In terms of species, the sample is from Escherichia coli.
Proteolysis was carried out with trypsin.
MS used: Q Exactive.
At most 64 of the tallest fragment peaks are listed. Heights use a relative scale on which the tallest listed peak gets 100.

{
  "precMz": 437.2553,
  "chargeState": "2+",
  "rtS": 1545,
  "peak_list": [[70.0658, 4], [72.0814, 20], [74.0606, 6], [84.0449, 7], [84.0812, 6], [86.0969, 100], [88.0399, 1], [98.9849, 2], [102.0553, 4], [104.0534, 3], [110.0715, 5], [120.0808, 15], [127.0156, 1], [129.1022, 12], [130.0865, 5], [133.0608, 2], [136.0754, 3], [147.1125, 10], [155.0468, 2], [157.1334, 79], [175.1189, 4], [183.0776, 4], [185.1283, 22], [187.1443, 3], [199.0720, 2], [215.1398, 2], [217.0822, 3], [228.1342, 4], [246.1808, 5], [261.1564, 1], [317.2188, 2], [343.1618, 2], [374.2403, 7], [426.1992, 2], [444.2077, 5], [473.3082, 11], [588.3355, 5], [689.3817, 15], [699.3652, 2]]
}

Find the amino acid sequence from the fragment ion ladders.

The precursor has m/z 437.2553 and charge 2+, which gives a neutral mass of 872.496 Da.

y series from the C-terminal end, starting value H2O + H+ (19.018):
y1 147.1125: +128.0947 = K
y2 246.1808: +99.0683 = V
y3 317.2188: +71.0380 = A
y4 374.2403: +57.0215 = G
y5 473.3082: +99.0679 = V
y6 588.3355: +115.0273 = D
y7 689.3817: +101.0462 = T
The whole peptide (MH+) lies 184.12 above the last y ion, matching perhaps A + L/I (order unknown)

From these steps alone: [184.12 Da]TDVGAVK.

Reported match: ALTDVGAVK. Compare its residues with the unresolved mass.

AL weighs 184.121, for the gap of 184.12.
Total: 872.497 Da calculated, 872.496 Da from the precursor.

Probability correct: 0.99
Fragment annotation:
  147.1125 y_1 +K
  246.1808 y_2 +V
  317.2188 y_3 +A
  374.2403 y_4 +G
  473.3082 y_5 +V
  588.3355 y_6 +D
  689.3817 y_7 +T
  185.1283 b_2 +AL
  129.1022 y_1-18
  130.0865 y_1-17
  157.1334 a_2
  187.1443 internal-LT-28
  199.0720 internal-TD-18
  215.1398 internal-LT
  217.0822 internal-TD
  228.1342 internal-VGA
  343.1618 internal-DVGA
  72.0814 immonium V
  74.0606 immonium T
  84.0812 immonium K-17
  86.0969 immonium L/I
  88.0399 immonium D